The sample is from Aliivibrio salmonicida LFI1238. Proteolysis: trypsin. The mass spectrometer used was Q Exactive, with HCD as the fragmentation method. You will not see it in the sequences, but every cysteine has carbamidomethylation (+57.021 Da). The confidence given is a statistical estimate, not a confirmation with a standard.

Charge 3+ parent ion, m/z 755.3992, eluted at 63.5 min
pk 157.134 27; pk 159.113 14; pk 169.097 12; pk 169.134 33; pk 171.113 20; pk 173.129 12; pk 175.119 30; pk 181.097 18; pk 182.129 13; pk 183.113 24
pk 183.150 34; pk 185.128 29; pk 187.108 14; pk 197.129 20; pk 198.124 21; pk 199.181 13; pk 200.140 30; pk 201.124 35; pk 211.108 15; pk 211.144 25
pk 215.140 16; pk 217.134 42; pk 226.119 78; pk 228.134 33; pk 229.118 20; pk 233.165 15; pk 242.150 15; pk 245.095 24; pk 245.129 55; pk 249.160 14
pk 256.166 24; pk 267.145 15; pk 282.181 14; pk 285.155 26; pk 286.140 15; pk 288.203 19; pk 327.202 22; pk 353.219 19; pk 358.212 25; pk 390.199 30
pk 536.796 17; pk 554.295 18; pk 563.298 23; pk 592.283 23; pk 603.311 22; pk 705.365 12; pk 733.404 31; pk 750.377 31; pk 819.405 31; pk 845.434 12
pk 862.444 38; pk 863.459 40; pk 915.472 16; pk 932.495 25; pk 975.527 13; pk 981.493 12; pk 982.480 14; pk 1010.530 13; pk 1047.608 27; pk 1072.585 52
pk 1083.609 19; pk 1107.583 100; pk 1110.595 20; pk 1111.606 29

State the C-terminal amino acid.
It is lysine (K).

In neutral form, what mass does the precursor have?
Computed: 2263.176 Da. Method: (m/z − 1.00728) × 3.

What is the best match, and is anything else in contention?
M[+15.9949]PALYLNLPQPFIFNVAGDK, 0.99

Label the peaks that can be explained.
1107.583 (y10+), 863.459 (y8+), 228.134 (internal VAG), 819.405 (b7+), 750.377 (y7+), 390.199 (y4+), 285.155 (internal NVA), 358.212 (internal PFI), 932.495 (b8+), 245.095 (b2+), 592.283 (b5+), 603.311 (y6+), 181.097 (b2-CH4SO+), 554.295 (y10++), 915.472 (b8-NH3+), 282.181 (internal PAL), 1010.530 (y9+), 705.365 (b6+)

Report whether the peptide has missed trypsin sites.
The peptide contains none.

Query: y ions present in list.
y4, y6, y7, y8, y9 and y10.

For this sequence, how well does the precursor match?
By calculation the m/z is 755.3976, which means an error of +2.1 ppm.